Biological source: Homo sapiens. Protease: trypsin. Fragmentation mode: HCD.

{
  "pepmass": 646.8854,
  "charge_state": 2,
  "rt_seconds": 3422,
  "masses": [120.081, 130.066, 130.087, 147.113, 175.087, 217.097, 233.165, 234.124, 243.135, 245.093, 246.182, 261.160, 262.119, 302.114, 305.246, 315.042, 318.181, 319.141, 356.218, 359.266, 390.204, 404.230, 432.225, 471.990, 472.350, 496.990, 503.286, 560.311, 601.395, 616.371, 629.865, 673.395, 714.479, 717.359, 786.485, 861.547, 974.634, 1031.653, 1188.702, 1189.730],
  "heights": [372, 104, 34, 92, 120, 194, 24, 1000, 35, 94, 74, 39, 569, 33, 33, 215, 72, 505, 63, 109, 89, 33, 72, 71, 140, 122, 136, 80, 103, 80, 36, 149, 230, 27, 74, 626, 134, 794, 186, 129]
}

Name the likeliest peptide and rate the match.
1) NFGLFLEILVK, very strong, 99%

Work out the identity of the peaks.
120.081 Imm-F, 130.087 y1-NH3, 147.113 y1, 233.165 int(LF-CO), 234.124 a2, 243.135 int(LE), 245.093 b2-NH3, 246.182 y2, 261.160 int(LF), 262.119 b2, 302.114 b3-NH3, 318.181 int(FGL), 319.141 b3, 356.218 int(LEI), 359.266 y3, 390.204 int(FLE), 404.230 a4, 432.225 b4, 472.350 y4, 503.286 int(LFLE), 601.395 y5, 714.479 y6, 861.547 y7, 974.634 y8, 1031.653 y9

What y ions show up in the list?
y1, y2, y3, y4, y5, y6, y7, y8 and y9.

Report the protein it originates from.
Growth/differentiation factor 3 (GDF3, Q9NR23), residues 197 to 207.

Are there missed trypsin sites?
There are none.

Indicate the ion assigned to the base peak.
m/z 234.124: a2, the first 2 residues (NF), charge 1+, minus CO.